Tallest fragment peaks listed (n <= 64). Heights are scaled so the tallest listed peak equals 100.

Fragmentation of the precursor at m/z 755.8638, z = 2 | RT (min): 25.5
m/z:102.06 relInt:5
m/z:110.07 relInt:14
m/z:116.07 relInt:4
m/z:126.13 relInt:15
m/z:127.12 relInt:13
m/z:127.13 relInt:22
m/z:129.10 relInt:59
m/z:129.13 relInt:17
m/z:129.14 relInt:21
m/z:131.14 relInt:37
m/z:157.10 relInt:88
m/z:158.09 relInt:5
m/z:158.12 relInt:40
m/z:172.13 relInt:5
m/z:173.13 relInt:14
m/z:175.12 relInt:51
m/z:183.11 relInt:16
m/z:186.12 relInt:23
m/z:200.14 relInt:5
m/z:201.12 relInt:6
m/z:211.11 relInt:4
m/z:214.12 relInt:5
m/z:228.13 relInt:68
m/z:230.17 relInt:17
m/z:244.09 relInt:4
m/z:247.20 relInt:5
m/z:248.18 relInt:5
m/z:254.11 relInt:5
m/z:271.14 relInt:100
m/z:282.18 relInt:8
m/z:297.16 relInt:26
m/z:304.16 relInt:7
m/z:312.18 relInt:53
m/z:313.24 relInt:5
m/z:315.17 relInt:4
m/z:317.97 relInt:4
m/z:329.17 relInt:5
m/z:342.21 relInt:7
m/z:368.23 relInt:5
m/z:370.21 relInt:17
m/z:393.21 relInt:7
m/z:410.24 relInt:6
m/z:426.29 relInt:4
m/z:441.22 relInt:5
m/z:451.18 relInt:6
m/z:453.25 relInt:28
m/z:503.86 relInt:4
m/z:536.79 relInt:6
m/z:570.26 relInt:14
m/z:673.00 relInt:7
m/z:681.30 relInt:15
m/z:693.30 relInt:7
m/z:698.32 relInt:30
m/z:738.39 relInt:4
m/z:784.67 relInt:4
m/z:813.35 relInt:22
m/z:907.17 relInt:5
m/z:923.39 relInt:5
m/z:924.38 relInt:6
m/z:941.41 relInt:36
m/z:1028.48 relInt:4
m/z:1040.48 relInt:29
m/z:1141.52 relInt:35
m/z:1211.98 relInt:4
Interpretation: [+43.0058]-LNVTVQDQEEHR
Match confidence: 99%
Modified residues: carbamylation on the N-terminus; Chemical formula: C61H99N21O24; Theoretical neutral mass: 1509.7172 Da; Precursor mass error: -2.7 ppm; Intensity explained: 72%; Bond coverage: 11 of 11; Precursor neutral mass: 1509.713 Da; Residues the ladder does not order: none
Explained peaks: 271.14 [b2]; 157.10 [b1]; 228.13 [internal VQ]; 129.10 [a1]; 312.18 [y2]; 175.12 [y1]; 941.41 [y7]; 1141.52 [y9]; 698.32 [y5]; 1040.48 [y8]; 453.25 [b4-H2O]; 297.16 [internal NVT-H2O]; 186.12 [internal NV-CO]; 813.35 [y6]; 370.21 [b3]; 183.11 [internal VT-H2O]; 681.30 [y5-NH3]; 110.07 [imm. H]; 570.26 [y4]; 173.13 [internal VT-CO]; 342.21 [a3]; 924.38 [y7-NH3]; 201.12 [internal VT]; 214.12 [internal NV]; 200.14 [internal VQ-CO]; 254.11 [b2-NH3]; 923.39 [y7-H2O]; 158.09 [y1-NH3]; 441.22 [y3]; 102.06 [imm. E]; 244.09 [internal QD]; 315.17 [internal NVT]

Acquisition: The sample under study is from Homo sapiens. The sample: strain: U1810; material: lung cancer cell line cells; time: 32 h after transfection; method: TMT-10plex, HiRIEF, Q Exactive. Proteolytic enzyme: trypsin. Note that fragmentation was by HCD.